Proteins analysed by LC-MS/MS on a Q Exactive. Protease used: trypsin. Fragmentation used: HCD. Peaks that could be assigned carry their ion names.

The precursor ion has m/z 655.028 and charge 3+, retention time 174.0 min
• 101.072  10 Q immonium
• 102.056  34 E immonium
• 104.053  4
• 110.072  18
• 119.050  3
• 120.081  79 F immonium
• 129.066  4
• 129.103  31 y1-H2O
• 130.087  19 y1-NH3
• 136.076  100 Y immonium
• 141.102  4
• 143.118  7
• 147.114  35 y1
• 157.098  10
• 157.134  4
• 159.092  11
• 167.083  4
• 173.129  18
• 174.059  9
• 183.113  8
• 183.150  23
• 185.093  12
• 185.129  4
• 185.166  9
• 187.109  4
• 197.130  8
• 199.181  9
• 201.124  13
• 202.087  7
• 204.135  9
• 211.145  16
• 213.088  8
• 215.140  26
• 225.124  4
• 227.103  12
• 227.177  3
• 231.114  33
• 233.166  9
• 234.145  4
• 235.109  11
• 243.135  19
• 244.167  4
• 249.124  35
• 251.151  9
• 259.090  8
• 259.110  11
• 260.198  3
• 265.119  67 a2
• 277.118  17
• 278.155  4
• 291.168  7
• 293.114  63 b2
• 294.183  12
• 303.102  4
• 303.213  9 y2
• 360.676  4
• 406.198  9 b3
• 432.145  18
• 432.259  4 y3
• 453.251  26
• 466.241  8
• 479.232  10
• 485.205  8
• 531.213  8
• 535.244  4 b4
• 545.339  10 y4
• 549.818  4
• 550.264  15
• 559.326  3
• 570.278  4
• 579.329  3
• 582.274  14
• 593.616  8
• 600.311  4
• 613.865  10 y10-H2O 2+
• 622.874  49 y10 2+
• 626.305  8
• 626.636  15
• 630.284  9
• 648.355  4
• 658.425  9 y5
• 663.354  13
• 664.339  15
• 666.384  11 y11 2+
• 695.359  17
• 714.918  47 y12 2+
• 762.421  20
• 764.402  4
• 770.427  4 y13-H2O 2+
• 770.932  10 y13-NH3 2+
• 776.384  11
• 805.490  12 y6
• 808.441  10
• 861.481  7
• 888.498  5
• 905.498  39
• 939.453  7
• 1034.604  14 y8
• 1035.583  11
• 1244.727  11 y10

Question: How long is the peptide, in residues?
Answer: 16 amino acid residues.

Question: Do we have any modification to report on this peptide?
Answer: No reportable modification.

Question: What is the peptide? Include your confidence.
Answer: YELEPSPLTQFILERK, near certain